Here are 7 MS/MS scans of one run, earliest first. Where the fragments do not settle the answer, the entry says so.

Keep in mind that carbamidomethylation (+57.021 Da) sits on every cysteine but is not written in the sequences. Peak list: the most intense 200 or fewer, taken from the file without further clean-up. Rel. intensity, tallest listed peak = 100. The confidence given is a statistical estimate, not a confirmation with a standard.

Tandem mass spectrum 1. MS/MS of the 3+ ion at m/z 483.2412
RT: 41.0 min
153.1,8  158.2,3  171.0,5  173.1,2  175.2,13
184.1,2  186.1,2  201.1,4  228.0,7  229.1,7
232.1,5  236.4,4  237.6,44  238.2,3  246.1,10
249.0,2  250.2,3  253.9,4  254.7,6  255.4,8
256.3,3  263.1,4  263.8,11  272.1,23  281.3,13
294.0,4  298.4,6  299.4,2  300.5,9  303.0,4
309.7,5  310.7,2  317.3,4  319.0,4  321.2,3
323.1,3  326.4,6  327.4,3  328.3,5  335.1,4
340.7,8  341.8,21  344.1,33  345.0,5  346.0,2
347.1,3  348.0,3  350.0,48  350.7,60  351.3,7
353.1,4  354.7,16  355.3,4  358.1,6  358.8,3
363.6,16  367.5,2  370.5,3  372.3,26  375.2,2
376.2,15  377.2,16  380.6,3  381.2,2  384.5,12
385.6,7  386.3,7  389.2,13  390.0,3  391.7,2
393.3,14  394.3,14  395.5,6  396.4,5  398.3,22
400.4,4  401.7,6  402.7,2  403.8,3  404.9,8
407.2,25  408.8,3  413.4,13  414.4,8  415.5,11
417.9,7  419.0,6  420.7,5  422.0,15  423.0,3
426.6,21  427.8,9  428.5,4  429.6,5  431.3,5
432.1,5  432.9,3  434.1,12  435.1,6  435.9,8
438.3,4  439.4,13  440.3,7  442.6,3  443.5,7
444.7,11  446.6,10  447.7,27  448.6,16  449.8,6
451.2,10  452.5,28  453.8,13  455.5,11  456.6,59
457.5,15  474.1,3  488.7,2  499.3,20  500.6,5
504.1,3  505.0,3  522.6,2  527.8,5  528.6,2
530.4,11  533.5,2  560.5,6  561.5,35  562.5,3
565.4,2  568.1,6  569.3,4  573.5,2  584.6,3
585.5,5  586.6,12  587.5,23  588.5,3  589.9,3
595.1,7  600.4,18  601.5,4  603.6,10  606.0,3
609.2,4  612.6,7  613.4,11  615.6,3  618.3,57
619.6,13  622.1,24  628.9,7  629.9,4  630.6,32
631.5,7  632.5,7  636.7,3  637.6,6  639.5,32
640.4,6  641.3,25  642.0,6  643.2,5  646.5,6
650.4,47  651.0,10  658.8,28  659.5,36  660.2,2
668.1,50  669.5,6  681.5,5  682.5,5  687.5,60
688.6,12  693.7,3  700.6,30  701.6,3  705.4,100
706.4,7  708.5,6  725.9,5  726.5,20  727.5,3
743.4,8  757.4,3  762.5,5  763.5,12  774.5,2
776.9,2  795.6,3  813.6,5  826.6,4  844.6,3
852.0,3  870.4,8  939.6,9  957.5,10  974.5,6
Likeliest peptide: LGGRDSR[+0.9840]SGSPMAR (confidence 0.90)
Calculated monoisotopic mass: 1446.6998 Da | Precursor error: +1.4 ppm | Matched intensity: 18% | Order not shown by the fragments: G3-D5, S6-R7
Fragment annotation:
y1	175.2
y2	246.1
b7(2+)	372.3
y3	377.2
b5	499.3
y5	561.5
y5 iso1	562.5
y6	618.3
y12(2+)	639.5
y13(2+)	668.1
y7	705.4
y7 iso1	706.4
b7	743.4
b10	974.5

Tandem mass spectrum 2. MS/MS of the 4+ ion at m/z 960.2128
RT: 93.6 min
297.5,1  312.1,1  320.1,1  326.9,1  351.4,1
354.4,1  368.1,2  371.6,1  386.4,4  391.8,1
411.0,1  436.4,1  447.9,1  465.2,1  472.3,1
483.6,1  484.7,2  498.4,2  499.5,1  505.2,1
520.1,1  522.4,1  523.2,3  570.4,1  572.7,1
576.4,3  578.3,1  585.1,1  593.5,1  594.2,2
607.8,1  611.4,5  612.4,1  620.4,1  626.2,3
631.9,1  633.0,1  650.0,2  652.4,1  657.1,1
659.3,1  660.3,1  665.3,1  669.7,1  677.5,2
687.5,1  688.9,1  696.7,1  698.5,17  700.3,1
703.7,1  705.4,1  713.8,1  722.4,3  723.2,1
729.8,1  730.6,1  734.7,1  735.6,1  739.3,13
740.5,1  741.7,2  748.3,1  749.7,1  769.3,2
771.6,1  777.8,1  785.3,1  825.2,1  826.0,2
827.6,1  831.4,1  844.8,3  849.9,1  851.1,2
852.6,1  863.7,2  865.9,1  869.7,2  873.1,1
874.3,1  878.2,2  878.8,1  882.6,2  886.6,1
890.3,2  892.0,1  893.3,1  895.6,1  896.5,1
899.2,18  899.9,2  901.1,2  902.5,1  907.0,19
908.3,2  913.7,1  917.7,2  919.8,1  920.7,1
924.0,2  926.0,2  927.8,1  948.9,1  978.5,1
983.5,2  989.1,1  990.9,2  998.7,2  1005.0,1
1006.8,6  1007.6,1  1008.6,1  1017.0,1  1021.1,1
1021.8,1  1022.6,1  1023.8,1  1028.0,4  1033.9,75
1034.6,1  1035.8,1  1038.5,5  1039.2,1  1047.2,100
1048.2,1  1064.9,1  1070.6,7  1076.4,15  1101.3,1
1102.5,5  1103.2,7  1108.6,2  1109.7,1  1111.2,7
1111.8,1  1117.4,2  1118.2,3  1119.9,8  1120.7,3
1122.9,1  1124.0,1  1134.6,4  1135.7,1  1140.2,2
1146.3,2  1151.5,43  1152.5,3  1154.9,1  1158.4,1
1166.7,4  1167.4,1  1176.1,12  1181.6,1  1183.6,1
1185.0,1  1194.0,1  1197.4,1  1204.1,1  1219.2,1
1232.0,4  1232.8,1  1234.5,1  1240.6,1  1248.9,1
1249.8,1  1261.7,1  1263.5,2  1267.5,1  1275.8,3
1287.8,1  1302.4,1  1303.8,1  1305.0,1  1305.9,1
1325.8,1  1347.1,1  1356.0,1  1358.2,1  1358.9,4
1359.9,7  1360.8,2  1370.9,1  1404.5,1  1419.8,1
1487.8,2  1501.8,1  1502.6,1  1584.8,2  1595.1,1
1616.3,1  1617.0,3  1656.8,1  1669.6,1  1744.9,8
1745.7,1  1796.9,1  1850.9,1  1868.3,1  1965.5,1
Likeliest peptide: EGAQPGAQPGPEPAAEEQPQAPEQFEEAAAHSTPVRK with an M+1 precursor (confidence 0.65) or EGAQPGAQPGPEPAAEEQPQAPEQ[+0.9840]FEEAAAHSTPVRK (confidence 0.05) or EGAQPGAQPGPEPAAEEQ[+0.9840]PQAPEQFEEAAAHSTPVRK (confidence 0.05) or EGAQPGAQPGPEPAAEEQPQ[+0.9840]APEQFEEAAAHSTPVRK (confidence 0.05) or other (confidence 0.20)
Fragment annotation (best match):
b4	386.4
b6-17	523.2
b7	611.4
b7 iso1	612.4
y19(3+)	698.5
b8	739.3
b8 iso1	740.5
y16(2+)	899.2
y25(3+)	907.0
y29(3+)	1033.9
y19(2+)	1047.2
y30(3+)	1076.4
y20(2+)	1111.2
b12	1119.9
b12 iso1	1120.7
y33(3+)	1151.5
y23(2+)	1275.8
b15	1358.9
y25(2+)	1359.9
b16	1487.8
b17	1617.0
b18	1744.9
b18 iso1	1745.7

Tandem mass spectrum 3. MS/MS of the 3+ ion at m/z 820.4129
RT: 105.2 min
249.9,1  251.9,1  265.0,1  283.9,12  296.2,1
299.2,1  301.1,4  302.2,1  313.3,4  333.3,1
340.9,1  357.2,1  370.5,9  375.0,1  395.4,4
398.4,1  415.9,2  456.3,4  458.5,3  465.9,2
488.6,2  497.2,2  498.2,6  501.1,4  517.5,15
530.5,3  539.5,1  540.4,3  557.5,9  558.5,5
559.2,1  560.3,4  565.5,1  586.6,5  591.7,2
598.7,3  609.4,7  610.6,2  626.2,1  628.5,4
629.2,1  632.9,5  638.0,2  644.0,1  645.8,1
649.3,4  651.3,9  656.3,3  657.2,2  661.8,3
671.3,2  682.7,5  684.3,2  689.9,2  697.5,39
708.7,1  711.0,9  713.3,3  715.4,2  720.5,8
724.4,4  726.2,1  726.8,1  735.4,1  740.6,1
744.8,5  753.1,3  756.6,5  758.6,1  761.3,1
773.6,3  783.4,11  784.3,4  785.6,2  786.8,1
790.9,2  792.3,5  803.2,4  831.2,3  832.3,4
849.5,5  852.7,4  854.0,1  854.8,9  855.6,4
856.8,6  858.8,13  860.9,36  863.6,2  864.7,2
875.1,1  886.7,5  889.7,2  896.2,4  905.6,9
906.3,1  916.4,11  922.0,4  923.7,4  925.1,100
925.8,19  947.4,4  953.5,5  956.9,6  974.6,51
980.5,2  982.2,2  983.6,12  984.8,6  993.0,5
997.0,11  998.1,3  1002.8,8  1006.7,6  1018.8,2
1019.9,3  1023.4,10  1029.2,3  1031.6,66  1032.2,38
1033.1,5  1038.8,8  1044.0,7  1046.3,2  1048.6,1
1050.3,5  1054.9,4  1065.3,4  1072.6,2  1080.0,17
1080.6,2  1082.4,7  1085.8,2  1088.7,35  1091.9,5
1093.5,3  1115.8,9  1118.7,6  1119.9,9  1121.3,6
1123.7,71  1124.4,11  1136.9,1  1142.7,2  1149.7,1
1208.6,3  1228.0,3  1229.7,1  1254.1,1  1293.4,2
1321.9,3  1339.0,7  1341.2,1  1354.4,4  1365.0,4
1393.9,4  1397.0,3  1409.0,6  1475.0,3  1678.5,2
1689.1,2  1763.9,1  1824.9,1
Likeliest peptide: VIAINVEDPDAAN[+0.9840]YNDINDVKR (confidence 0.65) or VIAINVEDPDAANYN[+0.9840]DINDVKR (confidence 0.30)
Localization is not certain.
Fragment annotation (best match):
b7(2+)	370.5
y4	517.5
y12(2+)	697.5
y19-18(3+) or y19-17(3+)	720.5
b8	854.8
b8 iso1	855.6
b16(2+)	858.8
y15(2+)	860.9
y16(2+)	925.1
y17(2+)	974.6
y18-18(2+)	1023.4
y18(2+)	1031.6
a10	1038.8
y19-18(2+) or y19-17(2+)	1080.0
y19(2+)	1088.7
y9-18	1118.7
y20(2+)	1123.7
b12	1208.6
y12	1393.9

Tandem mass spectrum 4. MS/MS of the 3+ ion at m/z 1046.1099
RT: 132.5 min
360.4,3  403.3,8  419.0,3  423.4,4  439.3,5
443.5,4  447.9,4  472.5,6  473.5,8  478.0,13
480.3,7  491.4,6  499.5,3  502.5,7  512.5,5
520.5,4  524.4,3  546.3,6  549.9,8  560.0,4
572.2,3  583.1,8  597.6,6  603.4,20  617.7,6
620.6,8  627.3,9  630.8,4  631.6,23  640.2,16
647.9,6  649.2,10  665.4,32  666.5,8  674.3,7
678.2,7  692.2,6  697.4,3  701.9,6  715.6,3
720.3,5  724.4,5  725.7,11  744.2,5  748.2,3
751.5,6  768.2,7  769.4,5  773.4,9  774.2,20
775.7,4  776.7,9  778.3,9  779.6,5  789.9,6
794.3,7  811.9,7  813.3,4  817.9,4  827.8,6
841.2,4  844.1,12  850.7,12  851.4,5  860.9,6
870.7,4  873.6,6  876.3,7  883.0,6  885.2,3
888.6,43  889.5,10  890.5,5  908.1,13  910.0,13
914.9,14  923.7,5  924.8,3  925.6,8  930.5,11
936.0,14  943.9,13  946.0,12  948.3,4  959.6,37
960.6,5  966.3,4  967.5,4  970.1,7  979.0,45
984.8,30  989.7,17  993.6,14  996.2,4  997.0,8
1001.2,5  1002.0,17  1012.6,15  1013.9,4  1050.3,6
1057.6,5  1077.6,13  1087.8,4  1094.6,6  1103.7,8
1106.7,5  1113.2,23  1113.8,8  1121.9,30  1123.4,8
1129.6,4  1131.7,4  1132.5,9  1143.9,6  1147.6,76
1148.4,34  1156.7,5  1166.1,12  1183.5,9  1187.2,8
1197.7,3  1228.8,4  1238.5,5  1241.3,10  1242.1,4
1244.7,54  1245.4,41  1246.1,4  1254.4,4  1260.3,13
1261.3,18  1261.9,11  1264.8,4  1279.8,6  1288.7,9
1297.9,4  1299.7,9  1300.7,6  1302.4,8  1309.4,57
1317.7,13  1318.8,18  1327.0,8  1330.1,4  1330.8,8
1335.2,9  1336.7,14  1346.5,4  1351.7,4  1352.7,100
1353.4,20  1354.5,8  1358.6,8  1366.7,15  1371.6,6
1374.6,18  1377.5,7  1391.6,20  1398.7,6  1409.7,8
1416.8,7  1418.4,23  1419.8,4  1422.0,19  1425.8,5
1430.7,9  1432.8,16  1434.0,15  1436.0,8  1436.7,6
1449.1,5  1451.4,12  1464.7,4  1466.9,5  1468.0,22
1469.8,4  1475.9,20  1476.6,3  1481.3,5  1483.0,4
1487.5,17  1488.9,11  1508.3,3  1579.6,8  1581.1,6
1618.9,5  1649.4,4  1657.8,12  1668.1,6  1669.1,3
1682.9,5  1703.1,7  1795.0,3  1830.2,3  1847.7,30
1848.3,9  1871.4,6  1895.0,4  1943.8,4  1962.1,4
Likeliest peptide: NADMSEDMQQDAVDCATQAMEKYNIEK with an M+1 precursor (confidence 0.60) or NADMSEDMQQ[+0.9840]DAVDCATQAMEKYNIEK (confidence 0.15) or NADMSEDMQ[+0.9840]QDAVDCATQAMEKYNIEK (confidence 0.10) or other (confidence 0.15)
Fragment annotation (best match):
y10(2+)	627.3
y14(2+)	850.7
y16(2+)	936.0
y24(3+)	946.0
y17(2+)	993.6
y19(2+)	1121.9
y21(2+)	1244.7
y22(2+)	1309.4
y11-18 or b12	1336.7
y23(2+)	1352.7
y12	1425.8
b25(2+)	1430.7
y25(2+)	1475.9

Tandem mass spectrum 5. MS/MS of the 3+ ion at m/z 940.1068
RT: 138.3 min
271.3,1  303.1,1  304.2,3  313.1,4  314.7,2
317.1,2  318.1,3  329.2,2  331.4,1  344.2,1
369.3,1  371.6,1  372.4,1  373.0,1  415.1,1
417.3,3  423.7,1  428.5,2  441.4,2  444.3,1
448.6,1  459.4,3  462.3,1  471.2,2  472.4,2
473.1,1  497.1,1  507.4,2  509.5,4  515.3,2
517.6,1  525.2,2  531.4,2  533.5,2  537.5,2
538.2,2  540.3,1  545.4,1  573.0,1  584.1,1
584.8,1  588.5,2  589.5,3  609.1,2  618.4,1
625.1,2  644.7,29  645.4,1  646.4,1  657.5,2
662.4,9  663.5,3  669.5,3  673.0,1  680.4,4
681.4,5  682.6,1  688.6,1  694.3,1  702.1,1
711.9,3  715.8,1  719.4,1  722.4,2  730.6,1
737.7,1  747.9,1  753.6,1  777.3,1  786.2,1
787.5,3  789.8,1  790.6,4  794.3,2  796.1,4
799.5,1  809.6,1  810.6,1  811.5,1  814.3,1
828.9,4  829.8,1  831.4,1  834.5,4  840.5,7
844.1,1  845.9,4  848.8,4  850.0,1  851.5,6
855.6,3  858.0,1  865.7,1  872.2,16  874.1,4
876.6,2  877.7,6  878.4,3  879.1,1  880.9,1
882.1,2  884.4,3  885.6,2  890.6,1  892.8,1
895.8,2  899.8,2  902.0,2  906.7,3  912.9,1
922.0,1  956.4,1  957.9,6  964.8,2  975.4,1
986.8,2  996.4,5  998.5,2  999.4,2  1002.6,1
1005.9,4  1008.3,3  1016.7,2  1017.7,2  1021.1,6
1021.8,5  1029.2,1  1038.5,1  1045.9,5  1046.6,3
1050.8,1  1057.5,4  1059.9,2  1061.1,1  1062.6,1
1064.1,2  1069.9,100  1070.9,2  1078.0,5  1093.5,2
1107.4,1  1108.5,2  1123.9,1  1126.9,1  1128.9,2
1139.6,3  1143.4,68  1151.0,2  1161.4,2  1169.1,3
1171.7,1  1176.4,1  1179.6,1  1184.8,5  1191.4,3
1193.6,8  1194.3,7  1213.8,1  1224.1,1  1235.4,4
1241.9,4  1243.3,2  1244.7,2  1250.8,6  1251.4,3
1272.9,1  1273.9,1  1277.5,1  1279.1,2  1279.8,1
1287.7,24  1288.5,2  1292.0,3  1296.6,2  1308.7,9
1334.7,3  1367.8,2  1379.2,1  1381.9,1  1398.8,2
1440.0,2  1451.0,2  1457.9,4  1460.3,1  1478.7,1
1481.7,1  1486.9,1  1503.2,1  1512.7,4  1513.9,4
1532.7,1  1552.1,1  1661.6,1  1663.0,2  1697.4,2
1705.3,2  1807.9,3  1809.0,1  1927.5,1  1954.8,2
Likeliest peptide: ADMNTFPNFTFEDPKFEVVEKPQ[+0.9840]S (confidence 0.45) or ADMNTFPNFTFEDPKFEVVEKPQS with an M+1 precursor (confidence 0.10) or other (confidence 0.45)
Deamidation and a 13C precursor both add about 1 Da.
Fragment annotation (best match):
b3	318.1
y11(2+)	644.7
b6-18	662.4
b6-18 iso1	663.5
b6	680.4
y7	787.5
y14(2+)	840.5
y22-18(3+)	872.2
y18(2+)	1069.9
b10	1139.6
y19(2+)	1143.4
y20(2+)	1194.3

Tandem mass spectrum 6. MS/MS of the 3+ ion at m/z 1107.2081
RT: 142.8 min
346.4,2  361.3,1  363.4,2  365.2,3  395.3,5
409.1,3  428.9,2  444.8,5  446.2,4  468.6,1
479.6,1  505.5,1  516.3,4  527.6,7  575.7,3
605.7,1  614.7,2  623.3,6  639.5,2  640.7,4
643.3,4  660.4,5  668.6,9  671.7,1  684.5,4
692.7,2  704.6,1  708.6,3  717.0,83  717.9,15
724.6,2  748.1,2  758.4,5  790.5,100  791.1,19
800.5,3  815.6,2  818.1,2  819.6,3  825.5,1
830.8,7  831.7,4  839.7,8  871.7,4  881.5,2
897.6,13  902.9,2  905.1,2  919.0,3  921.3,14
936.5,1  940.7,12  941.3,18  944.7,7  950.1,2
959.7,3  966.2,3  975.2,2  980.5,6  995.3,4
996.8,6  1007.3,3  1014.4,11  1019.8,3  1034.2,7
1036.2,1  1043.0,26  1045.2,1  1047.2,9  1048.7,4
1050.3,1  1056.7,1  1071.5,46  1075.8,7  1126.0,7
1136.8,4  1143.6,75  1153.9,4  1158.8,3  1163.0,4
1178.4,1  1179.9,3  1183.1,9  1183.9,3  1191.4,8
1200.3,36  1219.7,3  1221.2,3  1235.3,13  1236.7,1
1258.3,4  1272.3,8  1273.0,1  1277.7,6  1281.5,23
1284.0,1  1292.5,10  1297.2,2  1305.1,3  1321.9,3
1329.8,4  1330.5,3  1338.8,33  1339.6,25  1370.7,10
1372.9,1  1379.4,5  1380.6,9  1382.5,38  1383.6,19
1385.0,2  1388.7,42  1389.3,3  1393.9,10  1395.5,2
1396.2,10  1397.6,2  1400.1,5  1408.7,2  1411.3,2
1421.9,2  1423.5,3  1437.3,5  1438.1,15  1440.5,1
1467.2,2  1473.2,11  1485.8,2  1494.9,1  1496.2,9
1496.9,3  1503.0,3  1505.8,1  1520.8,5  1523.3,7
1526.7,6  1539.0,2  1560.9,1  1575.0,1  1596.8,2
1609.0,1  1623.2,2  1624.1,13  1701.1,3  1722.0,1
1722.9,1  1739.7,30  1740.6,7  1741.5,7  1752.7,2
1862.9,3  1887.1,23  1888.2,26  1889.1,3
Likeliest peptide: VTDEVVDYISGGGFSN[+0.9840]VFPRPSYQEEAVTR (confidence 0.95)
Calculated monoisotopic mass: 3318.5681 Da | Precursor error: +10.4 ppm | Matched intensity: 50% | Order not shown by the fragments: V1-V5, S10-G11, R20-S22, Y23-E26, V28-R30
Fragment annotation:
y4	446.2
b6	643.3
y11(2+)	668.6
y12(2+)	717.0
b7	758.4
y13(2+)	790.5
y14(2+)	839.7
y15(2+)	897.6
b8	921.3
y16(2+)	941.3
y8	995.3
y17(2+)	1014.4
y18(2+)	1043.0
y19(2+)	1071.5
y21(2+)	1143.6
b22(2+)	1163.0
y22-18(2+) or y22-17(2+)	1191.4
y22(2+)	1200.3
b12 or b23-18(2+)	1235.3
y23(2+)	1281.5
b13	1292.5
y24(2+)	1338.8
y25(2+)	1388.7
y26(2+) or b26(2+)	1438.1
b27(2+)	1473.2
b15	1526.7

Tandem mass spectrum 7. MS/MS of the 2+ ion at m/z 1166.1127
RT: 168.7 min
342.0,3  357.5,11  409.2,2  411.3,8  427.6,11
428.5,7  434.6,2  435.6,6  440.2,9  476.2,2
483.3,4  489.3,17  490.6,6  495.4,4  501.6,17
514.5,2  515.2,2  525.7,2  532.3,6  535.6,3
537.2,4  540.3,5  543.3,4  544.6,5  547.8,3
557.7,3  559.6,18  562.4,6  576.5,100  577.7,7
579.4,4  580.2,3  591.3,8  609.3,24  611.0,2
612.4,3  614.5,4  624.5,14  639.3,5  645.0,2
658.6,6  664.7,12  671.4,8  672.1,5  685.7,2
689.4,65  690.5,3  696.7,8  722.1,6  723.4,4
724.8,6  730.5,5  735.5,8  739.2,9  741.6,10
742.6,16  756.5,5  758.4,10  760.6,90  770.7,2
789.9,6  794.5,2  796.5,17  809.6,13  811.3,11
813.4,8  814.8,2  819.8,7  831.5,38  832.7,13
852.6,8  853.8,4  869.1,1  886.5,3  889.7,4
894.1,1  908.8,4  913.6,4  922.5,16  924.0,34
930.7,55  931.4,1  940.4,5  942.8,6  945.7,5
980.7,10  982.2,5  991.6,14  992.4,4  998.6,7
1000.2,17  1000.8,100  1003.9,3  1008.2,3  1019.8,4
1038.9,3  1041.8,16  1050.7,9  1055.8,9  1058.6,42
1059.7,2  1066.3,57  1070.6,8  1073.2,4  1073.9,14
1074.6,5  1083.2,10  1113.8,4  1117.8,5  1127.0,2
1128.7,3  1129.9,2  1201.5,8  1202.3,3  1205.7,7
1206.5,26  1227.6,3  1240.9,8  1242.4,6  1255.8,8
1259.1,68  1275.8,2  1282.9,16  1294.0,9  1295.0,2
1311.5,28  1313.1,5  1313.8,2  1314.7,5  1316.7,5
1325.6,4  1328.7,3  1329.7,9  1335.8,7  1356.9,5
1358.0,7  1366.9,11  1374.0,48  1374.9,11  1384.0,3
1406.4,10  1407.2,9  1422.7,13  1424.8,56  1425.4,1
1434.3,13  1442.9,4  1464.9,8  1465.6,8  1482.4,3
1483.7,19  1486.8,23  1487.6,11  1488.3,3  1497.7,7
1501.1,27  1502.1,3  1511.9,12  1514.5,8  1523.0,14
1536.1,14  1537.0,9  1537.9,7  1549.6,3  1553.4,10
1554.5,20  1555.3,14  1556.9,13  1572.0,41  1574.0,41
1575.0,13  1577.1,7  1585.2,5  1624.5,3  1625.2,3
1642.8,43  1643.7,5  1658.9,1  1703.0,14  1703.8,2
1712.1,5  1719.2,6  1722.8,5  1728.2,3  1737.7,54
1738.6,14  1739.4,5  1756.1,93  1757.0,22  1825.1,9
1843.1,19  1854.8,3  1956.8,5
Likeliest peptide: SLMPSLESLDLSQVAAISNDLK (confidence 0.99)
Calculated monoisotopic mass: 2330.2039 Da | Precursor error: +3.0 ppm | Matched intensity: 51% | Order not shown by the fragments: S1-L2, P4-L6, L11-S12, N19-K22
Fragment annotation:
y3-18	357.5
b4-18	411.3
y4	489.3
y5	576.5
y5 iso1	577.7
y6-18	671.4
y6	689.4
y6 iso1	690.5
a7	730.5
y7-18	742.6
b7	758.4
y7	760.6
y8	831.5
y8 iso1	832.7
y9-17	913.6
y9	930.7
y19(2+)	1000.8
y10-17	1041.8
b10-18	1055.8
y10	1058.6
y10 iso1	1059.7
y20(2+)	1066.3
y12-18	1240.9
b12-18	1255.8
y12	1259.1
y13-17	1356.9
y13	1374.0
y13 iso1	1374.9
y14	1486.8
y14 iso1	1487.6
b14	1501.1
b14 iso1	1502.1
y15-17	1556.9
b15	1572.0
y15	1574.0
y15 iso1	1575.0
b16	1642.8
b16 iso1	1643.7
y16	1703.0
b17	1756.1
b17 iso1	1757.0
b18-18	1825.1
b18	1843.1

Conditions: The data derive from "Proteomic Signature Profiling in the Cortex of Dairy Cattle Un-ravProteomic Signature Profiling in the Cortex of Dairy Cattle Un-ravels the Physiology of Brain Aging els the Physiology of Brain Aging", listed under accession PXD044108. organism=Bos taurus. Recorded for this sample: material: brain cortex; health: healthy; treatment: adult (7-12 years). The digest was prepared with trypsin. For these measurements the instrument was LTQ Orbitrap and fragmentation was done by CID. Expect fragment mass errors of up to 0.5 m/z.